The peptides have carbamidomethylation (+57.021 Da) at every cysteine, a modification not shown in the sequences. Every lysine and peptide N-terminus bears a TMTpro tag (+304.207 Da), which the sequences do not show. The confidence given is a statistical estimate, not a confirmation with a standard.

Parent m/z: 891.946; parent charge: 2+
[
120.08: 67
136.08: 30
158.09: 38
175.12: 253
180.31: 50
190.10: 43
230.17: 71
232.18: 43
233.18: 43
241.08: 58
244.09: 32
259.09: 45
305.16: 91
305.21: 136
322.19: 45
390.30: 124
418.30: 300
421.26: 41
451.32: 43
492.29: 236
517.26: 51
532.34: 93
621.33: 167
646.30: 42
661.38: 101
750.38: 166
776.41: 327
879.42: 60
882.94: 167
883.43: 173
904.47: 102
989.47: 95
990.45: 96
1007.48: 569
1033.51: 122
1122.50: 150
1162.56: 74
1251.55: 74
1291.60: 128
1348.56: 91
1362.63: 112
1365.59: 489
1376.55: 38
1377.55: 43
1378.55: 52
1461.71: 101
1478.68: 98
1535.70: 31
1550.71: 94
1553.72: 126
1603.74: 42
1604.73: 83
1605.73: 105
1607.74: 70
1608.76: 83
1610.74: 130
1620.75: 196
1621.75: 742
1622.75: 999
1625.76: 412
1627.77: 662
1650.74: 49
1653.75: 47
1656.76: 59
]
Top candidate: INEDQEEEAVFR - 0.99
PTMs: only the fixed ones | Calculated monoisotopic mass: 1781.8756 Da | Matched intensity: 53% | Bonds covered: 11 of 11 | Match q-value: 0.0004 | Source protein: Cytosolic endo-beta-N-acetylglucosaminidase (Engase, Q8BX80) | Location: 41-52 | Observed mass: 1781.877 Da | Order not shown by the fragments: none
Interpreted peaks: y1+ +R at 175.12, y2+ +F at 322.19, y3+ +V at 421.26, y4+ +A at 492.29, y5+ +E at 621.33, y6+ +E at 750.38, y7+ +E at 879.42, y8+ +Q at 1007.48, y9+ +D at 1122.50, y10+ +E at 1251.55, y11+ +N at 1365.59, b1+ +I at 418.30, b2+ +N at 532.34, b3+ +E at 661.38, b4+ +D at 776.41, b5+ +Q at 904.47, b6+ +E at 1033.51, b7+ +E at 1162.56, b8+ +E at 1291.60, b9+ +A at 1362.63, b10+ +V at 1461.71, b11+ +F at 1608.76, y1-NH3+ at 158.09, y2-NH3+ at 305.16, y8-H2O+ at 989.47, y8-NH3+ at 990.45, y11-NH3+ at 1348.56, a1+ at 390.30, parent-H2O++ at 882.94, parent-NH3++ at 883.43, int. EE-H2O at 241.08, int. NE at 244.09, int. EE at 259.09, immonium F at 120.08, whole tag at 305.21

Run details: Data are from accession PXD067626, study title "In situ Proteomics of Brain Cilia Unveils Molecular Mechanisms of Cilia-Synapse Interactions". Sample: Mus musculus. The sample: extract: streptavidin-enriched biotinylated proteins; fraction: fraction 1. The proteins were cleaved with trypsin. Fragmentation was carried out by HCD.